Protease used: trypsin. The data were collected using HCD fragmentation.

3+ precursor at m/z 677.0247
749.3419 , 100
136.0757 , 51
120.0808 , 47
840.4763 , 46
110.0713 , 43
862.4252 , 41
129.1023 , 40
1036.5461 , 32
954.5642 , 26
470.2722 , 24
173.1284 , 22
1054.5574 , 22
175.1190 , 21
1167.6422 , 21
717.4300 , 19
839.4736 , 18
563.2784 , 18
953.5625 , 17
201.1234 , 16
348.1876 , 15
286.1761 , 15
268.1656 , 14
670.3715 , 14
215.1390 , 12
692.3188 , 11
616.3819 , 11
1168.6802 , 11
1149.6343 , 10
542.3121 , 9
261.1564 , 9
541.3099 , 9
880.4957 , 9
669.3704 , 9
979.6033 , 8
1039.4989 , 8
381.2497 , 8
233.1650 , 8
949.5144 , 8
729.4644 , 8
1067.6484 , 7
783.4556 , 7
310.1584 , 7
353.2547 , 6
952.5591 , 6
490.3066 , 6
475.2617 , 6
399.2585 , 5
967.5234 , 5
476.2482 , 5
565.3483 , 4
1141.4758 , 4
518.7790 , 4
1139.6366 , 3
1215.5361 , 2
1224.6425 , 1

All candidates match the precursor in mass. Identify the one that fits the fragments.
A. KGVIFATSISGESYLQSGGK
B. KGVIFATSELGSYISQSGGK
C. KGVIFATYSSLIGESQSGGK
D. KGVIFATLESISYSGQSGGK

The answer is C. Matched fragment ions of the b and y series: 5 for A, 6 for B, 14 for C and 5 for D.

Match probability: 99%
Explained peaks: 120.0808 F immonium | 129.1023 y1-H2O | 136.0757 Y immonium | 173.1284 int(SL-CO) | 201.1234 int(SL) | 261.1564 y3 | 268.1656 b3-NH3 | 348.1876 y4 | 381.2497 b4-NH3 | 475.2617 b9-H2O++ | 476.2482 y5 | 518.7790 b10-H2O++ | 563.2784 y6 | 616.3819 b6 | 669.3704 b13++ | 692.3188 y7 | 717.4300 b7 | 749.3419 y8 | 862.4252 y9 | 880.4957 b8 | 949.5144 b9-H2O | 967.5234 b9 | 1036.5461 b10-H2O | 1054.5574 b10 | 1149.6343 b11-H2O | 1167.6422 b11